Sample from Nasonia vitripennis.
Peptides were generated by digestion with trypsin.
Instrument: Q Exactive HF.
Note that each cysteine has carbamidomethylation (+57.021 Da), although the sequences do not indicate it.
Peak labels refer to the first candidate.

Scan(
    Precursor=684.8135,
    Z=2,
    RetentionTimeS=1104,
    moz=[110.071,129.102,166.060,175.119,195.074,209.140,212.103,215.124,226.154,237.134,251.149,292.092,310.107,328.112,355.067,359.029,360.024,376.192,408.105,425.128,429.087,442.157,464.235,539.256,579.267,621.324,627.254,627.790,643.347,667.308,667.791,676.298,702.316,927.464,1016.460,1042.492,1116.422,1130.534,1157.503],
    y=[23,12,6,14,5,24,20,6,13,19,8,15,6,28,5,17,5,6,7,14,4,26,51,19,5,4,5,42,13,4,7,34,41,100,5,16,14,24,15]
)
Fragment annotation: y1 +R at 175.119 | y3 +SN at 376.192 | y4 +Y at 539.256 | y5 +Y at 702.316 | y7 +PK at 927.464 | y7++ at 464.235 | y8 +D at 1042.492 | y9 +D at 1157.503 | y9++ at 579.267 | y10++ +P at 627.790 | b2 +NP at 212.103 | b4 +DD at 442.157 | b6 +PK at 667.308 | b2-NH3 at 195.074 | b3-NH3 at 310.107 | b4-NH3 at 425.128 | precursor-NH3++ at 676.298 | internal PK at 226.154 | internal PDD at 328.112
Leading candidate: NPDDPKYYSNR
Confidence: high
PTMs: none
Formula: C59H85N17O21
Monoisotopic mass: 1367.6106 Da
Intensity explained: 67%
Bond coverage: 8 of 10
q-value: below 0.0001
Source protein: Stress-induced-phosphoprotein 1 (100119701, A0A7M7G5E0)
Order not shown by the fragments: P5-K6, S9-N10